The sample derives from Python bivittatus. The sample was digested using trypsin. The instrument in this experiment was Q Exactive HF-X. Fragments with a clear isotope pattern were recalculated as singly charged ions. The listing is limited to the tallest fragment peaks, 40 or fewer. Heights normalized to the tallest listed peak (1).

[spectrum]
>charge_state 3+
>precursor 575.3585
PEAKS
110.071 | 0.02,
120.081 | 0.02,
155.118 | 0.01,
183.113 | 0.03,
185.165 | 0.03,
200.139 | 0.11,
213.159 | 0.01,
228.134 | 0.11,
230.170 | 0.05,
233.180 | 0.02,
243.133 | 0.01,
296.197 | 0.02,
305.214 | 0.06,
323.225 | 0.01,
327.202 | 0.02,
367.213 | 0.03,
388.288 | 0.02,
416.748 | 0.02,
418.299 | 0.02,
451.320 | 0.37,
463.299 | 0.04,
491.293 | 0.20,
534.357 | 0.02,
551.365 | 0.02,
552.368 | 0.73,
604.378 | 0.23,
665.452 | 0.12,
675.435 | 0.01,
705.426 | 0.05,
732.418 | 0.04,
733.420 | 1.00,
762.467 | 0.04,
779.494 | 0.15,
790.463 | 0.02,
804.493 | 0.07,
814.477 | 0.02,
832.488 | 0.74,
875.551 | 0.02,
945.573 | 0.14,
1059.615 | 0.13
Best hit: (tmtpro)-WLEVINITK(tmtpro), confident
Formula: C69[13C]14H136N14[15N]4O20 | Calculated mass: 1723.0529 Da | Precursor mass error: +0.4 ppm | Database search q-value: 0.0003 | Source protein: Titin (TTN, A0A9F5I8Y1) | Location: 13381-13389 | Taxon: Python bivittatus | Neutral mass: 1723.054 Da | Order taken from the database: none
Annotated peaks: 185.165 = int. VI-CO | 200.139 = int. IN-CO | 213.159 = int. VI | 228.134 = int. IN | 243.133 = int. LE | 305.214 = whole tag | 327.202 = int. VIN | 451.320 = y1 | 463.299 = a1 | 491.293 = b1 | 534.357 = y2-H2O | 552.368 = y2 | 604.378 = b2 | 665.452 = y3 | 705.426 = a3 | 733.420 = b3 | 762.467 = y4-NH3 | 779.494 = y4 | 804.493 = a4 | 814.477 = b4-H2O | 832.488 = b4 | 875.551 = y5-NH3 | 945.573 = b5 | 1059.615 = b6